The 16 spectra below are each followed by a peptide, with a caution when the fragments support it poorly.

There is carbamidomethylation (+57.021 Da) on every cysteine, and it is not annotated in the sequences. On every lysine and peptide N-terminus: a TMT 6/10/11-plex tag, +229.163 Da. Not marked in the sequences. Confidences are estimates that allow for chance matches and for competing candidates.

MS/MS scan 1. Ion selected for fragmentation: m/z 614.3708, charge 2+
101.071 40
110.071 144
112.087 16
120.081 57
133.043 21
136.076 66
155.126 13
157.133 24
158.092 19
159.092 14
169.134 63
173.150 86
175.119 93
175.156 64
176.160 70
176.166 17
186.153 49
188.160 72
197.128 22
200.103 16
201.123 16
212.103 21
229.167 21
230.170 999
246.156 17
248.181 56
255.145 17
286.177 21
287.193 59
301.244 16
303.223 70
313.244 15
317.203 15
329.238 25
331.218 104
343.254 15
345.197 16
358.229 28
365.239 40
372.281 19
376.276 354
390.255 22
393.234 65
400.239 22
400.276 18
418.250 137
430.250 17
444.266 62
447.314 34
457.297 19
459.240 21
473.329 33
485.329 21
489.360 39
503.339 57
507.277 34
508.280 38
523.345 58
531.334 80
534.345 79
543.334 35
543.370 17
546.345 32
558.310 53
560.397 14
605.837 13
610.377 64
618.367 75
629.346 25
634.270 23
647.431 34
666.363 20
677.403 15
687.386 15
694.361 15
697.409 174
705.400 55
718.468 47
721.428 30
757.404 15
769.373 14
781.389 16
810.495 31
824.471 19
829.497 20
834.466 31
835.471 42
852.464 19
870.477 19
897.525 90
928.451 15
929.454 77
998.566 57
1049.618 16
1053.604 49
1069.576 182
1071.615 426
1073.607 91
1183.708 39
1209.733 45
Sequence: TSISSFK 75%; or TSLSSFK 20%
Mass alone cannot separate the I and L versions.
Assignments for the leading candidate: 230.170 cleaved tag, 376.276 y1, 697.409 y4, 418.250 b2, 331.218 b1, 897.525 y6, 531.334 b3, 618.367 b4, 303.223 a1, 610.377 y3, 523.345 y2, 120.081 Imm-F, 503.339 a3, 705.400 b5, 810.495 y5, 400.239 b2-H2O, 390.255 a2, 824.471 a6, 852.464 b6, 677.403 a5, 687.386 b5-H2O

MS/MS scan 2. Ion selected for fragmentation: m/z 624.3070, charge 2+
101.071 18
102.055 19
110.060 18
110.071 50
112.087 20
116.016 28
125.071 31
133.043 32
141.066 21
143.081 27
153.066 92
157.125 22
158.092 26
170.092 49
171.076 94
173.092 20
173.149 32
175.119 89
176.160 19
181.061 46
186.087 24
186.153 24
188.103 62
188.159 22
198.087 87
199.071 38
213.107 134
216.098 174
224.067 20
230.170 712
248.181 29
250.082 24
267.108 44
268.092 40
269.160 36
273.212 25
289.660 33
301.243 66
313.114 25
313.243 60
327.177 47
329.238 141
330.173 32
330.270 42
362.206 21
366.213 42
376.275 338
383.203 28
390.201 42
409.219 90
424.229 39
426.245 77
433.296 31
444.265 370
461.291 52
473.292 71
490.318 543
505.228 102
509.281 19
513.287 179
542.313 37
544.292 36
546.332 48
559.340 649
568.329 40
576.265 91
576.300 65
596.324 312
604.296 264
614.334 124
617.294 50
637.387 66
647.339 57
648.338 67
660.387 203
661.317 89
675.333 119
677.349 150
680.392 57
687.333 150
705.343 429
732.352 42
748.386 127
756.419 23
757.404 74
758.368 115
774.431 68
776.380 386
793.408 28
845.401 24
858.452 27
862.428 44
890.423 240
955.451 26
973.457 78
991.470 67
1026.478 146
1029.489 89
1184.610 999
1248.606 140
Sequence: CDAVM(+15.99)PPGR 90%
Modified residues: oxidation on M5
Chemical formula: C48[13C]4H87N14[15N]O16S2
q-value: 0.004
Assignments: 230.170 cleaved tag, 675.333 b4, 758.368 b5-CH4SO, 505.228 b2, 576.265 b3, 409.219 y4-NH3, 175.119 y1, 426.245 y4, 647.339 a4, 390.201 b1, 133.043 Imm-C(cam), 158.092 y1-NH3, 362.206 a1, 112.087 Imm-R-NH3, 509.281 y5-CH4SO

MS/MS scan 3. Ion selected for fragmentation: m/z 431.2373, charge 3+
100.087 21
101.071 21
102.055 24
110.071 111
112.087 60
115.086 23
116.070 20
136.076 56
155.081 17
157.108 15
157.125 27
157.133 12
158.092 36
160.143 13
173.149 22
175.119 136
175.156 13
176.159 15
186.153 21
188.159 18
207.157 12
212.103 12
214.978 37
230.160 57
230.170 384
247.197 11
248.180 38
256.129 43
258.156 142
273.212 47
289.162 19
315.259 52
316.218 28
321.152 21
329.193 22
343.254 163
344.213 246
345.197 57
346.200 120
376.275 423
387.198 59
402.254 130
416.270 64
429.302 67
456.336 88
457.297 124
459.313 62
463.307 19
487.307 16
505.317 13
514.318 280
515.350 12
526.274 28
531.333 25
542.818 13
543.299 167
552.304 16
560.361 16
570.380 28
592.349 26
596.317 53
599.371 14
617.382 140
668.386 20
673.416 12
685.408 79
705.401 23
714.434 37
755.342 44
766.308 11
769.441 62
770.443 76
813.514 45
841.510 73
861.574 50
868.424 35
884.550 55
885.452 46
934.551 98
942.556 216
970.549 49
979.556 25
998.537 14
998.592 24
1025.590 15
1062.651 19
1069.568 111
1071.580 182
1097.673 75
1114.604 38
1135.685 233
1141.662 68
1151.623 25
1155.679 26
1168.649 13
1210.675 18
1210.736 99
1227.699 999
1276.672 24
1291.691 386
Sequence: IINDREM(+15.99)R 90%
Modified residues: oxidation on M7
Chemical formula: C50[13C]4H95N16[15N]O17S
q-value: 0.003
Assignments: 1291.691 precursor, 230.170 cleaved tag, 942.556 a6, 543.299 y4-CH4SO, 343.254 b1, 258.156 y2-CH4SO, 175.119 y1, 456.336 b2, 685.408 b4, 841.510 b5, 112.087 Imm-R-NH3, 387.198 y3-CH4SO, 315.259 a1, 970.549 b6, 885.452 y7-CH4SO, 813.514 a5, 158.092 y1-NH3, 570.380 b3, 102.055 Imm-E, 668.386 b4-NH3, 157.108 y1-H2O

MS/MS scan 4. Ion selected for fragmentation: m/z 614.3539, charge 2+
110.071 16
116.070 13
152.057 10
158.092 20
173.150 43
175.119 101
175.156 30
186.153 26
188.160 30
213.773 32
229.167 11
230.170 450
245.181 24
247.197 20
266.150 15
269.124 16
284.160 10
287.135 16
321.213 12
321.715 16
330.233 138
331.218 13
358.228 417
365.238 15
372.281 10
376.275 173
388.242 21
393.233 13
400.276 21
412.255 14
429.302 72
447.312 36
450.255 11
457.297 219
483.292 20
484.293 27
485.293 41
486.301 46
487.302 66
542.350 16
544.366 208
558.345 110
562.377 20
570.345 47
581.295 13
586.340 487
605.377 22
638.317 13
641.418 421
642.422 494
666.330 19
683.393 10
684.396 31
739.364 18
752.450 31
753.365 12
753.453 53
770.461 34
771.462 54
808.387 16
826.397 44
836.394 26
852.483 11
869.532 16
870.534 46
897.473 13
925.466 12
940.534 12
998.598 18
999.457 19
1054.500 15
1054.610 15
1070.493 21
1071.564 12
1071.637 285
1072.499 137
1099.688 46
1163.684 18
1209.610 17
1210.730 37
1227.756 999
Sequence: TGYDSVK 90%
Modified residues: only the fixed ones
Chemical formula: C49[13C]8H92N10[15N]2O17
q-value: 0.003
Assignments: 230.170 cleaved tag, 544.366 y3-H2O, 376.275 y1, 388.242 b2, 562.377 y3, 666.330 b4, 331.218 b1, 753.365 b5

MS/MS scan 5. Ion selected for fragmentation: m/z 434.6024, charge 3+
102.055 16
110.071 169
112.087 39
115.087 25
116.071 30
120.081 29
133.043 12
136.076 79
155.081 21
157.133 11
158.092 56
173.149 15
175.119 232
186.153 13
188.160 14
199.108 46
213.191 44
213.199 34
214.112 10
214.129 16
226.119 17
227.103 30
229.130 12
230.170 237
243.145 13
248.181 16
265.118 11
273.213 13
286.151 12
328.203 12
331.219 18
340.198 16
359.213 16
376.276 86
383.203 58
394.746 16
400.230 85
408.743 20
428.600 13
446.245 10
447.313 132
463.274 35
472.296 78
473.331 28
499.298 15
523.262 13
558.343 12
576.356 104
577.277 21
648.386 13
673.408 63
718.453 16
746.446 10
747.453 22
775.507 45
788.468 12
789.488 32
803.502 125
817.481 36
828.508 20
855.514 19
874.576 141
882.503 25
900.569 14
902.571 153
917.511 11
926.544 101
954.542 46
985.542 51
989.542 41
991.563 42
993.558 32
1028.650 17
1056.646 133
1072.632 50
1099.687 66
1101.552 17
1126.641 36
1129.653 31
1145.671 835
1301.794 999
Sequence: ESKVPGAR 99%
Modified residues: only the fixed ones
Chemical formula: C51[13C]8H102N14[15N]2O16
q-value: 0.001
Assignments: 1301.794 precursor, 230.170 cleaved tag, 175.119 y1, 902.571 b4, 874.576 a4, 1056.646 b6, 803.502 b3, 400.230 y4, 472.296 y7++, 383.203 y4-NH3, 158.092 y1-NH3, 775.507 a3, 112.087 Imm-R-NH3, 331.219 a1, 1028.650 a6, 226.119 int PGA, 359.213 b1, 102.055 Imm-E, 499.298 y5, 428.600 precursor-H2O+++, 229.130 y2-NH3, 286.151 y3-NH3, 446.245 b2

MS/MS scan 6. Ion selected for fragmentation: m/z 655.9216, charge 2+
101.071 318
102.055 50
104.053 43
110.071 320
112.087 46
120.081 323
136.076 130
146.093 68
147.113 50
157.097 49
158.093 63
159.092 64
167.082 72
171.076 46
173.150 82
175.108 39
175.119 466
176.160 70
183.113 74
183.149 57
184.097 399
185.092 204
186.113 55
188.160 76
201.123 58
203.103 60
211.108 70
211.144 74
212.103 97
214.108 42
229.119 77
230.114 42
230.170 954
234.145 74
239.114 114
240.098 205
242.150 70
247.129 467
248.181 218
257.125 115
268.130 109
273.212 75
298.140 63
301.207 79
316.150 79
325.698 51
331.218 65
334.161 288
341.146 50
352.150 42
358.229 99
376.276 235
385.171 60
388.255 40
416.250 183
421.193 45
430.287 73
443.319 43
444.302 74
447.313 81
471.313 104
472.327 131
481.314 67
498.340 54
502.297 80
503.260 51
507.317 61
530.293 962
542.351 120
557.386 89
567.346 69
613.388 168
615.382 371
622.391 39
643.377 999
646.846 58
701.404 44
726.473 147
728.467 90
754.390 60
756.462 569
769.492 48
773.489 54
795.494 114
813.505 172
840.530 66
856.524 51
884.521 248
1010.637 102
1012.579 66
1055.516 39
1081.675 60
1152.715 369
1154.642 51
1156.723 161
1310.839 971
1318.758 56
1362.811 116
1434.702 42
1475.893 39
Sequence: AGLAALSPLLR 90%
Modified residues: only the fixed ones
Chemical formula: C57[13C]4H108N15[15N]O15
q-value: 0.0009
Assignments: 1310.839 precursor, 230.170 cleaved tag, 175.119 y1, 813.505 b7, 613.388 b5, 726.473 b6, 542.351 b4, 795.494 b7-H2O, 471.313 b3, 1010.637 y10, 358.229 b2, 301.207 b1, 273.212 a1, 481.314 y4-NH3, 840.530 y8, 158.093 y1-NH3, 498.340 y4, 769.492 y7, 112.087 Imm-R-NH3, 443.319 a3

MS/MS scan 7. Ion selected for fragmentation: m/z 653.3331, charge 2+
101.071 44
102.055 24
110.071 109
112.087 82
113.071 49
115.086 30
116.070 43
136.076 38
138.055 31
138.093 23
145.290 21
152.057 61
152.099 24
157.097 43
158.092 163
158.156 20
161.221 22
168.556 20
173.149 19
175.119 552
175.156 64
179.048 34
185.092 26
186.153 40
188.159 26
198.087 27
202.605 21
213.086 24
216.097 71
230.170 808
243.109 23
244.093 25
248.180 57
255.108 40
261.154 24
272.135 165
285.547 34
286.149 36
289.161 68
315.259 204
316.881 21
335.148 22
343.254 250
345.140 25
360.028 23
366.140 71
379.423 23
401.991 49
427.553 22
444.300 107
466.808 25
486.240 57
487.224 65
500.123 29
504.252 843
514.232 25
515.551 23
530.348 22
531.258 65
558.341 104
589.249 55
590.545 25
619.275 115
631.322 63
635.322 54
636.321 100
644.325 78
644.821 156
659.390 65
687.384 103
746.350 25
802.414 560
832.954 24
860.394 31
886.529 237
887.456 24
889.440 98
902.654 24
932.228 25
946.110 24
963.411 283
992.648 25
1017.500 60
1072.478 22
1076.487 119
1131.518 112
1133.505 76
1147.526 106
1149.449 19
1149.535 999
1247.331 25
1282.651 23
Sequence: LTNEDSQNR 99%
Modified residues: only the fixed ones
Chemical formula: C49[13C]4H89N16[15N]O21
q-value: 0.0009
Assignments: 504.252 y4, 230.170 cleaved tag, 802.414 b5, 175.119 y1, 963.411 y8, 343.254 b1, 315.259 a1, 272.135 y2-NH3, 158.092 y1-NH3, 644.821 precursor-NH3++, 619.275 y5, 444.300 b2, 558.341 b3, 687.384 b4, 889.440 b6, 112.087 Imm-R-NH3, 644.325 precursor-H2O++, 216.097 int TN, 289.161 y2, 487.224 y4-NH3, 659.390 a4, 1017.500 b7, 486.240 y4-H2O, 101.071 Imm-Q, 198.087 int TN-H2O, 244.093 int NE, 345.140 int TNE, 102.055 Imm-E, 243.109 int QN, 530.348 a3

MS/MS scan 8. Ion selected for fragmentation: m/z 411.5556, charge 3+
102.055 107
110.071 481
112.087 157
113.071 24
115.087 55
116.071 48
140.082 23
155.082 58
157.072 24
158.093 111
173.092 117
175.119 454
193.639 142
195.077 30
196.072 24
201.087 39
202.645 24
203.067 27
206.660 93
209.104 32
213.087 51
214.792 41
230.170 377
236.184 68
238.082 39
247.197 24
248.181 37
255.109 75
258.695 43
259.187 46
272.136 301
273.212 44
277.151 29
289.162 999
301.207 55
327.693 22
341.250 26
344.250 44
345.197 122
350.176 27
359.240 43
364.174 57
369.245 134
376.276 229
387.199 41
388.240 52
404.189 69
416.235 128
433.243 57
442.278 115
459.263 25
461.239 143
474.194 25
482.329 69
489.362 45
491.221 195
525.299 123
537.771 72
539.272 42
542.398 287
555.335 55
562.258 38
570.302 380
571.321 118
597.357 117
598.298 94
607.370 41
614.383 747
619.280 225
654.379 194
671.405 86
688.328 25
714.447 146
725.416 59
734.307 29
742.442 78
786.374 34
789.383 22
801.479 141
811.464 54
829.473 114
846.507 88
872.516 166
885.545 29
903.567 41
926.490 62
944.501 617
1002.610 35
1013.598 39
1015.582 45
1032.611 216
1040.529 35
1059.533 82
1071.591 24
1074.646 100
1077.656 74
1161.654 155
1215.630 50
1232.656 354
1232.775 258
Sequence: RLDGASDNR 99%
Modified residues: only the fixed ones
Chemical formula: C46[13C]4H86N17[15N]O18
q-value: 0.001
Assignments: 289.162 y2, 614.383 b3, 944.501 b7, 175.119 y1, 230.170 cleaved tag, 1232.656 precursor, 272.136 y2-NH3, 619.280 y6, 491.221 y4, 654.379 b4-NH3, 112.087 Imm-R-NH3, 714.447 a5, 193.639 b1++, 801.479 a6, 597.357 b3-NH3, 829.473 b6, 158.093 y1-NH3, 671.405 b4, 742.442 b5, 482.329 b2-NH3, 404.189 y3, 926.490 b7-H2O, 725.416 b5-NH3, 811.464 b6-H2O, 562.258 y5, 1040.529 b8-H2O, 734.307 y7, 203.067 int SD, 474.194 y4-NH3, 327.693 b4-NH3++

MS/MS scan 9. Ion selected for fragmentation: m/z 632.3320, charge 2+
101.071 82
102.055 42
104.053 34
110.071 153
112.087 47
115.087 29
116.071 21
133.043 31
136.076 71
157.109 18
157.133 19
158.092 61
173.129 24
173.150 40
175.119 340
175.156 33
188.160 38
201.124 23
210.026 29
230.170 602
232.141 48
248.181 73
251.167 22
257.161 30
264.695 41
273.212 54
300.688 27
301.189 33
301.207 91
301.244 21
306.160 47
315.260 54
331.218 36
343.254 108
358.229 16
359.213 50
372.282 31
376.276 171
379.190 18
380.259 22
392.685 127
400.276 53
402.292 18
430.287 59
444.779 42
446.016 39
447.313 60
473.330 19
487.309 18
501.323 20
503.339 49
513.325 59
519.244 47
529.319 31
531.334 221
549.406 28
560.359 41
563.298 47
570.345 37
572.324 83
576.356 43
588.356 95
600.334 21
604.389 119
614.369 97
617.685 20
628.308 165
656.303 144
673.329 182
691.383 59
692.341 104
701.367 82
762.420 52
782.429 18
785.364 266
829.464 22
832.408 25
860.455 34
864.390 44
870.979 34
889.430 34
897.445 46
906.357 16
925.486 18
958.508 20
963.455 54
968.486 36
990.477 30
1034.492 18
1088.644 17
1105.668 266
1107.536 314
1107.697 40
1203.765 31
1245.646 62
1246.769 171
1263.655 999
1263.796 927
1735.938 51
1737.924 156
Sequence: AVGDEMGTVR 90%
Modified residues: only the fixed ones
Chemical formula: C49[13C]4H91N14[15N]O18S
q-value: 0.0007
Assignments: 1263.655 precursor, 230.170 cleaved tag, 175.119 y1, 692.341 y6, 301.207 b1, 572.324 b4, 701.367 b5, 158.092 y1-NH3, 963.455 y9, 273.212 a1, 400.276 b2, 112.087 Imm-R-NH3, 563.298 y5, 864.390 y8, 102.055 Imm-E, 104.053 Imm-M, 889.430 b7, 372.282 a2, 257.161 y2-NH3, 990.477 b8, 832.408 b6, 157.109 y1-H2O

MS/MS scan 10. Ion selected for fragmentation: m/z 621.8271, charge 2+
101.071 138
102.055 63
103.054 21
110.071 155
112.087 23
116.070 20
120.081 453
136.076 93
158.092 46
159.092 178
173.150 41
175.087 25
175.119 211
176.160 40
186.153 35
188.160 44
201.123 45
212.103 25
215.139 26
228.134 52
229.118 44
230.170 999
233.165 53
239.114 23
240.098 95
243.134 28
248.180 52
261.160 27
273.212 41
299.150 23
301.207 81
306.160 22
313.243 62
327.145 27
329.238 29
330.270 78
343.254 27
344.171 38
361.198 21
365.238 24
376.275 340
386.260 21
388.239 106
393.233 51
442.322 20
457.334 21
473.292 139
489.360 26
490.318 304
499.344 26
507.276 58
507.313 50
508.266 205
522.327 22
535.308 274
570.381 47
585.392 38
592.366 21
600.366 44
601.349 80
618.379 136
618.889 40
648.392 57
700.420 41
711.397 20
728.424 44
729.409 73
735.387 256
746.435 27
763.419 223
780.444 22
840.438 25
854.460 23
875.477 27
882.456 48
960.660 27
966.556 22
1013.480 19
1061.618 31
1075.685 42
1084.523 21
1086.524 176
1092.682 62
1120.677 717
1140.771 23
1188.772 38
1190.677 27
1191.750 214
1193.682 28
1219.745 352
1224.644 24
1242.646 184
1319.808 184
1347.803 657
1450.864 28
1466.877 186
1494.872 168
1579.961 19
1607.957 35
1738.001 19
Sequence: YNLDFWR 90%
Modified residues: only the fixed ones
Chemical formula: C57[13C]4H84N13[15N]O14
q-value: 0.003
Assignments: 230.170 cleaved tag, 120.081 Imm-F, 735.387 b4, 175.119 y1, 508.266 y3, 1242.646 precursor, 159.092 Imm-W, 136.076 Imm-Y, 507.276 b2, 393.233 b1, 882.456 b5, 158.092 y1-NH3, 344.171 y2-NH3, 365.238 a1, 854.460 a5, 112.087 Imm-R-NH3, 361.198 y2, 592.366 a3

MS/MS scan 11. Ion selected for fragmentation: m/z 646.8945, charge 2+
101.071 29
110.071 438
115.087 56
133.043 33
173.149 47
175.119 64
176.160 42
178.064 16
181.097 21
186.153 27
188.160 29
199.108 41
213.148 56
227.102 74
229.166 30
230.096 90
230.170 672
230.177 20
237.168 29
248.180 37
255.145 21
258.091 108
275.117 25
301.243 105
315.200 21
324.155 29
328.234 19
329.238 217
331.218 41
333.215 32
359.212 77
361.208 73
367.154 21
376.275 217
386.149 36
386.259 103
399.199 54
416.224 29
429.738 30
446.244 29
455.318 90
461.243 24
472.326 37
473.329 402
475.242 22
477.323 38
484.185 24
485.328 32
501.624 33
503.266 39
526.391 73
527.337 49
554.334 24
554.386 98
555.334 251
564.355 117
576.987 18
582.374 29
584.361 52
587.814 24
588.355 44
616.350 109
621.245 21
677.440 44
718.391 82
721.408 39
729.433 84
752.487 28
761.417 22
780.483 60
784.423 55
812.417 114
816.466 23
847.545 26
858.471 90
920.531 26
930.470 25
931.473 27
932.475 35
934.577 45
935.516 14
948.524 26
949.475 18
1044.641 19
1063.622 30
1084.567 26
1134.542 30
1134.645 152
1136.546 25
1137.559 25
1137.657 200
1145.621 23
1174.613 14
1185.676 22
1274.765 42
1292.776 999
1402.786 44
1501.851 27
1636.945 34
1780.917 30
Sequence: ESGLISTK 90%
Modified residues: only the fixed ones
Chemical formula: C51[13C]8H103N11[15N]2O18
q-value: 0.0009
Assignments: 1292.776 precursor, 230.170 cleaved tag, 376.275 y1, 564.355 y3, 616.350 b4, 729.433 b5, 359.212 b1, 934.577 y7, 677.440 y4, 588.355 a4, 331.218 a1, 503.266 b3, 477.323 y2, 446.244 b2, 847.545 y6, 816.466 b6

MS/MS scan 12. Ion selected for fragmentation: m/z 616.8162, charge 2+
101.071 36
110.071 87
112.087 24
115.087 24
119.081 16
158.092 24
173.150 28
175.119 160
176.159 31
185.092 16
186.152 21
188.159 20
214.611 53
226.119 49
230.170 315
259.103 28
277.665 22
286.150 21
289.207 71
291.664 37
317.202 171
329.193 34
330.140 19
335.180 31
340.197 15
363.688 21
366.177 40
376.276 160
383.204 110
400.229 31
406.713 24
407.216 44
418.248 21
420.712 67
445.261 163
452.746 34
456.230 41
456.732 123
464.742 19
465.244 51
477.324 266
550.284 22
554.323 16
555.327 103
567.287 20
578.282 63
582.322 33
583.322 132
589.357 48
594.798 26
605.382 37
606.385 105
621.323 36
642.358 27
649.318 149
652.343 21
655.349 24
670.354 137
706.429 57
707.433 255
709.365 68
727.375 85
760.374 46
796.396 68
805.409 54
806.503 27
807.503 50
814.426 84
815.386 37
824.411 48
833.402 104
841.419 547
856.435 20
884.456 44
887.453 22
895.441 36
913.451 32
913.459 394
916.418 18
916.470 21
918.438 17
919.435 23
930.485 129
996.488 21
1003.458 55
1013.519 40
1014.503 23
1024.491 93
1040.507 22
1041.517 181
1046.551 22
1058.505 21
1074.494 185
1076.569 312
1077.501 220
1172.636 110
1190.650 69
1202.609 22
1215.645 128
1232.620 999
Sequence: STCAPSPQR 90%
Modified residues: only the fixed ones
Chemical formula: C47[13C]4H86N15[15N]O17S
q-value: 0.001
Assignments: 1232.620 precursor, 230.170 cleaved tag, 317.202 b1, 175.119 y1, 649.318 b4, 383.204 y3-NH3, 833.402 b6, 289.207 a1, 578.282 b3, 805.409 a6, 815.386 y7, 621.323 a4, 101.071 Imm-Q, 400.229 y3, 158.092 y1-NH3, 655.349 y6, 112.087 Imm-R-NH3, 550.284 a3, 1040.507 b8-H2O, 1058.505 b8, 286.150 y2-NH3, 418.248 b2, 567.287 y5-NH3, 916.418 y8

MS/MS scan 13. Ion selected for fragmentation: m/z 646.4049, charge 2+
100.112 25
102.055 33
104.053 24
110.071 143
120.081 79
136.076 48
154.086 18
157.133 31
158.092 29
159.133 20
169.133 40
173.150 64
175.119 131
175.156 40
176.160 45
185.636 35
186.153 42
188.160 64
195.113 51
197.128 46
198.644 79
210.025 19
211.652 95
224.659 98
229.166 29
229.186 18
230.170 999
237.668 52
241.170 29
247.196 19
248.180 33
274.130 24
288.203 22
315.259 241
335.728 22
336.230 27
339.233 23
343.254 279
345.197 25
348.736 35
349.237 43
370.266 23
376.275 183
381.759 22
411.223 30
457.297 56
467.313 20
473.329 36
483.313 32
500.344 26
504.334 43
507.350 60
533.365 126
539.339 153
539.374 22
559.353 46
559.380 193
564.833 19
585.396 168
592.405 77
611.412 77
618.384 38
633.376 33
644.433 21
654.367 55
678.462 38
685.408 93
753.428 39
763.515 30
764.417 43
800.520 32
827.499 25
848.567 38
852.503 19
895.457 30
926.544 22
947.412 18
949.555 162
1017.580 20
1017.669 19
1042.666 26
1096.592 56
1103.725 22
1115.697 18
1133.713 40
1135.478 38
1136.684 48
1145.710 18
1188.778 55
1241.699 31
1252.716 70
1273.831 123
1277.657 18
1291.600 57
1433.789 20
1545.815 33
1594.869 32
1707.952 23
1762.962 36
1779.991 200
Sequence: LPVVDYK 99%
Modified residues: only the fixed ones
Chemical formula: C56[13C]8H104N10[15N]2O15
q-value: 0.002
Assignments: 230.170 cleaved tag, 343.254 b1, 315.259 a1, 376.275 y1, 949.555 y6, 539.339 y2, 654.367 y3, 136.076 Imm-Y, 753.428 y4, 539.374 b3, 852.503 y5

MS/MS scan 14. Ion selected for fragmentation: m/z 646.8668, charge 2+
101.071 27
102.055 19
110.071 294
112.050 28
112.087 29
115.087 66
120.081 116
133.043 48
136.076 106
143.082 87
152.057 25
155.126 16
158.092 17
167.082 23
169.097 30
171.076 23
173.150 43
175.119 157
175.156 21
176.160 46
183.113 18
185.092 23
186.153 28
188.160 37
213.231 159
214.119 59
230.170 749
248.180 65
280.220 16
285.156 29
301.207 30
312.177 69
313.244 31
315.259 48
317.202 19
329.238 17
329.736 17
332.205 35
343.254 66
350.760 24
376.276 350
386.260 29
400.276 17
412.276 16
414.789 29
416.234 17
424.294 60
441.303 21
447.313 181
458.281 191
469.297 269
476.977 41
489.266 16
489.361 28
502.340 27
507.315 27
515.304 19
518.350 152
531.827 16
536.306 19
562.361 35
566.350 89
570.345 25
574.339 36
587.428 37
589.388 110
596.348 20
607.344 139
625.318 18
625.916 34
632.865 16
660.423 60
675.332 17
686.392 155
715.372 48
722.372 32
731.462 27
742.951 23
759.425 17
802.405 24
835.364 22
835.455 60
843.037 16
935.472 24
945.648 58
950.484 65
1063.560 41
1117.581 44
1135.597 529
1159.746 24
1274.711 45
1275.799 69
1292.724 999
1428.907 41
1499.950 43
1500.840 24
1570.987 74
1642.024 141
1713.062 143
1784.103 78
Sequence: LDLDACK 90%
Modified residues: only the fixed ones
Chemical formula: C50[13C]8H99N11[15N]2O17S
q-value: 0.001
Assignments: 1292.724 precursor, 230.170 cleaved tag, 376.276 y1, 458.281 b2, 686.392 b4, 607.344 y3, 343.254 b1, 950.484 y6, 835.455 y5, 315.259 a1, 133.043 Imm-C(cam), 722.372 y4, 536.306 y2

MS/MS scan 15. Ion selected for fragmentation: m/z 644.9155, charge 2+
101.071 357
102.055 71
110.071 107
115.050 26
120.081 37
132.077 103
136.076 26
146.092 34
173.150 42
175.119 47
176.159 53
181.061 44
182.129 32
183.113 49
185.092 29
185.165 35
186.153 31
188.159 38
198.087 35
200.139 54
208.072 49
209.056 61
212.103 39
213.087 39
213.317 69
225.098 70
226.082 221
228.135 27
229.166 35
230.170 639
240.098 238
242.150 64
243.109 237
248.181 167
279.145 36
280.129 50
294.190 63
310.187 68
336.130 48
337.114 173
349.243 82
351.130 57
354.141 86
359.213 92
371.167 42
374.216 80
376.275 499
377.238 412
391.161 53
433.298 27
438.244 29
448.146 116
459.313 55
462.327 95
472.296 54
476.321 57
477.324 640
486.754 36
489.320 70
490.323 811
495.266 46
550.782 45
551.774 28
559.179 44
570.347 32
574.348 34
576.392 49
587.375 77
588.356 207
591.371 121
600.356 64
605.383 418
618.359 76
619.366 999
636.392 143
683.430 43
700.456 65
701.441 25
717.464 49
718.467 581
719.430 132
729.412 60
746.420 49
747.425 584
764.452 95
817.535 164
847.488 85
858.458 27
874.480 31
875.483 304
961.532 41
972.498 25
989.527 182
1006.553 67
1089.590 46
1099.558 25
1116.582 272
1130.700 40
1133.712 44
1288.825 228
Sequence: ELQVLTK 55%; or other 45%
Assignments: 477.324 y2, 230.170 cleaved tag, 376.275 y1, 101.071 Imm-Q, 1288.825 precursor, 817.535 y5, 359.213 b1, 102.055 Imm-E, 600.356 b3, 459.313 y2-H2O, 472.296 b2

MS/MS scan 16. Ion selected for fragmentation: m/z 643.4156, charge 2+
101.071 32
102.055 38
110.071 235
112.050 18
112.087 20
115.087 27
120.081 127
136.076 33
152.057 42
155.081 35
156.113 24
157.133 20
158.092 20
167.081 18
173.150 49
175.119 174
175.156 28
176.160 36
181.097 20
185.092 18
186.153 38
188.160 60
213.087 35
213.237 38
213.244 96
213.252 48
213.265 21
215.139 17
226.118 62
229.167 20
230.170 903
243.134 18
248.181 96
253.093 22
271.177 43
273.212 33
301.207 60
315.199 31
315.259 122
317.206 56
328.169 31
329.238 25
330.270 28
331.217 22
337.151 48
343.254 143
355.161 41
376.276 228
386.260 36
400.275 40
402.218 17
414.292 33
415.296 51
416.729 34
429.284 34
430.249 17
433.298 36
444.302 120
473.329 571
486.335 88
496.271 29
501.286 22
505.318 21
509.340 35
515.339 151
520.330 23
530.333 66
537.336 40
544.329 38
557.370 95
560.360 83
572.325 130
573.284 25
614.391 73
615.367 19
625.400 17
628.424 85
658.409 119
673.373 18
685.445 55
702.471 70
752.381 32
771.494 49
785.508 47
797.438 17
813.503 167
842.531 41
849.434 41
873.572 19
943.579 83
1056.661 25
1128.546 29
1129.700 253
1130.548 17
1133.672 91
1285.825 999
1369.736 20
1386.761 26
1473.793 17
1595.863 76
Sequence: LTGIAQPK 98%
Modified residues: only the fixed ones
Chemical formula: C53[13C]8H106N12[15N]2O15
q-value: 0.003
Assignments: 1285.825 precursor, 230.170 cleaved tag, 473.329 y2, 376.276 y1, 813.503 b6, 343.254 b1, 315.259 a1, 444.302 b2, 943.579 y7, 685.445 b5, 785.508 y5, 842.531 y6, 101.071 Imm-Q

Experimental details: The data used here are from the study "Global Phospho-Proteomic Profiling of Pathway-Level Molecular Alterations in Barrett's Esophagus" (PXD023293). Organism: Homo sapiens. Pilot study mapping proteome and phosphoproteome changes in Barrett's esophagus lesions versus paired adjacent normal squamous tissue and biopsies from non-Barrett's patients. Two cohorts of ten biopsies each (discovery, deeply fractionated; validation, shallow) were TMT-multiplexed, with phosphopeptide enrichment. Peptides were generated by digestion with trypsin. Instrument | Q Exactive HF-X. Processing: isotope clusters collapsed and converted to charge 1; other peaks left as measured.